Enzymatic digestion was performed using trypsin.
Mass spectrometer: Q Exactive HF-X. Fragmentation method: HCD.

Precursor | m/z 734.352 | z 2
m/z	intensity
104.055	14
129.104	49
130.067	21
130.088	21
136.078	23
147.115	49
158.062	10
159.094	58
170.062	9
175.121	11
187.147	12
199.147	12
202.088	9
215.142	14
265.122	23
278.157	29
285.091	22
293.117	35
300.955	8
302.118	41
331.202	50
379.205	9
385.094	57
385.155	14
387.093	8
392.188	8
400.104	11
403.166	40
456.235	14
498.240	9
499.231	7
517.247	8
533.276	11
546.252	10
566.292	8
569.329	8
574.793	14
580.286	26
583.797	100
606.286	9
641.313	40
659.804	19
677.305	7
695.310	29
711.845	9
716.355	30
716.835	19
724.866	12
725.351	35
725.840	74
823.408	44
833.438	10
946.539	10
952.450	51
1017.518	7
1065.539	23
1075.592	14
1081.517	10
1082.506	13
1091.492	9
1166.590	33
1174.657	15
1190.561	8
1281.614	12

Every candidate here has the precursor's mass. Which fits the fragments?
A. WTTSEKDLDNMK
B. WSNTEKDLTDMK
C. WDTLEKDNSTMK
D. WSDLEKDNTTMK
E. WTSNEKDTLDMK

Which one? C, WDTLEKDNSTMK. How many b and y ions does each candidate match? 4 for A, 4 for B, 15 for C, 5 for D and 4 for E.

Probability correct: 99%
Labelled peaks: 104.06 (immonium M), 129.10 (y1-H2O), 130.09 (y1-NH3), 147.12 (y1), 159.09 (immonium W), 187.15 (int. TL-CO), 215.14 (int. TL), 278.16 (y2), 302.12 (b2), 379.21 (y3), 385.16 (b3-H2O), 403.17 (b3), 498.24 (b4-H2O), 533.28 (y9++), 574.79 (y10-H2O++), 580.29 (y5), 583.80 (y10++), 641.31 (y11++), 677.31 (y6-H2O), 695.31 (y6), 725.35 (parent-H2O++), 725.84 (parent-NH3++), 823.41 (y7), 952.45 (y8), 1065.54 (y9), 1166.59 (y10), 1281.61 (y11)